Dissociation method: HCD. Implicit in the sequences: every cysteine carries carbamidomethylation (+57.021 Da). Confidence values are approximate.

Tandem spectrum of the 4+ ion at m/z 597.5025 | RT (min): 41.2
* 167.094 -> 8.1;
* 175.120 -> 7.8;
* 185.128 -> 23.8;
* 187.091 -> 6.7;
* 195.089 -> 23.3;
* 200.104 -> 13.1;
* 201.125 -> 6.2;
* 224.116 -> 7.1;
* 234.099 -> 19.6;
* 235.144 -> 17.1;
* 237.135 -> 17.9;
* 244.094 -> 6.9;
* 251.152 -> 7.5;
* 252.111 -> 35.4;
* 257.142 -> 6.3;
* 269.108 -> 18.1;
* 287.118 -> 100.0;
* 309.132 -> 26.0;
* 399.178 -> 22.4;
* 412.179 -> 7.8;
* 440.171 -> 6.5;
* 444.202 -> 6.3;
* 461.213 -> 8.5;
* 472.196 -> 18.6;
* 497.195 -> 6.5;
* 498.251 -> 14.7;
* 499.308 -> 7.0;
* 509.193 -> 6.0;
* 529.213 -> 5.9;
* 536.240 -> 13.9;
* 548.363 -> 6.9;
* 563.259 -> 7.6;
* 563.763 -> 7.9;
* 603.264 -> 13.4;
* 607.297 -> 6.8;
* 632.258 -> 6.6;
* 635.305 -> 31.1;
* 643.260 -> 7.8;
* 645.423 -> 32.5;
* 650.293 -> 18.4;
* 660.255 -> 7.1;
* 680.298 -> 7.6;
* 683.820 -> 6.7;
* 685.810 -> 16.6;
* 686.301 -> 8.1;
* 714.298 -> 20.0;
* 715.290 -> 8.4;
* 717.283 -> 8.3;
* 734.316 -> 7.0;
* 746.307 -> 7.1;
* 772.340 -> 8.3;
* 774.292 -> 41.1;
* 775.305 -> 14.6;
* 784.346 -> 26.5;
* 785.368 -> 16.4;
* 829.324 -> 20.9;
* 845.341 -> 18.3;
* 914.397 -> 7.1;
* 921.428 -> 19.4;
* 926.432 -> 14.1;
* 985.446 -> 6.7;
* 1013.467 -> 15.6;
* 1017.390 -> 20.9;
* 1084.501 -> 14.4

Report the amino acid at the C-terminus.
It is methionine (M).

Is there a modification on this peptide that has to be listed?
The answer is no.

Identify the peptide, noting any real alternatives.
1. GMGGHGYGGAGDASSGFHGGHFVHM (99%)

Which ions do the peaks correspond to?
y2 = 287.118, b9 = 774.292, internal-GGH = 252.111, y7 = 784.346, internal-GGHG = 309.132, internal-GFHG = 399.178, b12 = 1017.390, y8 = 921.428, y12^2 = 650.293, b10 = 845.341, y2-18 = 269.108, y13^2 = 685.810, y8^2 = 461.213, b8 = 717.283, y10^2 isotope = 563.763, a5 = 412.179, y10^2 = 563.259, b7 = 660.255, a9 = 746.307, y14-18^2 = 734.316, internal-AGD = 244.094, b5 = 440.171, b6 = 497.195, b12^2 = 509.193